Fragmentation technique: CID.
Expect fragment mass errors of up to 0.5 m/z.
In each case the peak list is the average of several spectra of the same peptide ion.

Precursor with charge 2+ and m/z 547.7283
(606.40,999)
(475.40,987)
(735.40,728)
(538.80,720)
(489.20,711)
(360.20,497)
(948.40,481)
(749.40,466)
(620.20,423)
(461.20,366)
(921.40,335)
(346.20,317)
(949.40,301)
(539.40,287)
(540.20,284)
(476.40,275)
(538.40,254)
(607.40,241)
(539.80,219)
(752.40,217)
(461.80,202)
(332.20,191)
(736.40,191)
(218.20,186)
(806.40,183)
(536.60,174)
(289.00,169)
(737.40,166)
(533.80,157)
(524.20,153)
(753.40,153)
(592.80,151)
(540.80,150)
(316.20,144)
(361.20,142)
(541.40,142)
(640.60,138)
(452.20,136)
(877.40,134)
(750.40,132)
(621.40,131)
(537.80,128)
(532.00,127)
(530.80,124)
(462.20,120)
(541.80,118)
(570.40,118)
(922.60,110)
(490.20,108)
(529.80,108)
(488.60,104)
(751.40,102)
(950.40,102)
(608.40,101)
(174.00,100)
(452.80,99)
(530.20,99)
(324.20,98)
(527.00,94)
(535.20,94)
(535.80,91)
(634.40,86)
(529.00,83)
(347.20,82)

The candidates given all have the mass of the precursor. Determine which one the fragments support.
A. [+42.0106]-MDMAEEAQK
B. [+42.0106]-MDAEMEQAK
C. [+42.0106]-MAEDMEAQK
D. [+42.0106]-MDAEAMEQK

B fits best. The matched b and y ions number 10 for A, 16 for B, 11 for C and 11 for D.

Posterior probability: 99%
Fragment annotation:
| m/z | ion |
|---|---|
| 174.00 | b1+ |
| 218.20 | y2+ |
| 289.00 | b2+ |
| 332.20 | a3+ |
| 346.20 | y3+ |
| 360.20 | b3+ |
| 361.20 | b3+ isotope |
| 461.20 | y8++ or a4+ |
| 475.40 | y4+ |
| 476.40 | y4+ isotope |
| 489.20 | b4+ |
| 490.20 | b4+ isotope |
| 538.80 | prec-H2O++ |
| 606.40 | y5+ |
| 607.40 | y5+ isotope |
| 620.20 | b5+ |
| 735.40 | y6+ |
| 736.40 | y6+ isotope |
| 749.40 | b6+ |
| 750.40 | b6+ isotope |
| 806.40 | y7+ |
| 877.40 | b7+ |
| 921.40 | y8+ |
| 922.60 | y8+ isotope |
| 948.40 | b8+ |
| 949.40 | b8+ isotope |